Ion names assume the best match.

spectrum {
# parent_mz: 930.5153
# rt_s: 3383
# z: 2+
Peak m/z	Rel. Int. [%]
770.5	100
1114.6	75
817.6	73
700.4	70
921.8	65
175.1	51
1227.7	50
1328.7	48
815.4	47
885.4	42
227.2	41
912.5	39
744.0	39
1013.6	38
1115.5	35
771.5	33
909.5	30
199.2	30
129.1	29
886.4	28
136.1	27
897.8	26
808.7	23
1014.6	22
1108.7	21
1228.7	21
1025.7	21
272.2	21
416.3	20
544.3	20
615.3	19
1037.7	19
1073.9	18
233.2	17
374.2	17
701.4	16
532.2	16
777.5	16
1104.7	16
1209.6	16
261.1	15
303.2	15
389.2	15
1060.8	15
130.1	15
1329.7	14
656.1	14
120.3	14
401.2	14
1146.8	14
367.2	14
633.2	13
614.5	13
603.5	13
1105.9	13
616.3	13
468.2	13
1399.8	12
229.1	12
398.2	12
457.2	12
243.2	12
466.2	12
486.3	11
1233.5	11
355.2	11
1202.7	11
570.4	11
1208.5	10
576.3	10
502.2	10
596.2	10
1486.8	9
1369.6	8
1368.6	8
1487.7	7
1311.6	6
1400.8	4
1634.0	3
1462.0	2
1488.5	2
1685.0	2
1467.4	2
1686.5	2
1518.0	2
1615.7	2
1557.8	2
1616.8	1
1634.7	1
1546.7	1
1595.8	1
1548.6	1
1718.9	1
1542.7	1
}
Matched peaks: {"y1": 175.1, "y2": 303.2, "y3": 416.3, "y4": 544.3, "y6": 770.5, "y7": 885.4, "y8": 1013.6, "y9": 1114.6, "y10": 1227.7, "y10++": 614.5, "y11": 1328.7, "y12": 1399.8, "y12++": 700.4, "y13": 1486.8, "y13++": 744.0, "y14": 1634.0, "y14++": 817.6, "b2": 227.2, "b3": 374.2, "b5": 532.2, "b14": 1557.8, "y3-H2O": 398.2, "y11-NH3": 1311.6, "b6-H2O": 615.3, "a2": 199.2, "prec-H2O++": 921.8, "y6 isotope": 771.5, "y7 isotope": 886.4, "y8 isotope": 1014.6, "y9 isotope": 1115.5, "y10 isotope": 1228.7, "y11 isotope": 1329.7, "y12 isotope": 1400.8, "y13 isotope": 1487.7}
Candidate sequences:
* LLFSATLTQDPEKLQR (secure, 99%)
Modified residues: none; Chemical formula: C83H138N22O26; Monoisotopic mass: 1859.0153 Da; Precursor error: +0.4 ppm; Explained intensity: 58%; Bonds covered: 13 of 15; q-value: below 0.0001; Protein: ATP-dependent RNA helicase DDX51 (Ddx51, Q6P9R1); Residues: 400-415; Measured neutral mass: 1859.016 Da; Residues whose order the peaks leave open: P11-E12

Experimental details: Source species: Mus musculus. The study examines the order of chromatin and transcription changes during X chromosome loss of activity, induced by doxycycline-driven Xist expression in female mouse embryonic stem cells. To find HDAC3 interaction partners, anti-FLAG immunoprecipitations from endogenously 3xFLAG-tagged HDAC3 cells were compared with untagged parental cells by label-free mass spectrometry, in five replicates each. Conditions of this sample: strain: TX1072 female embryonic stem cell line or derived clone; material: embryonic stem cell nuclear extract; extract: anti-FLAG immunoprecipitation, on-bead digest. Proteolytic enzyme: trypsin. Fragmentation: HCD; instrument: Orbitrap Fusion. Low-resolution MS/MS; allow 0.5 m/z on fragment masses.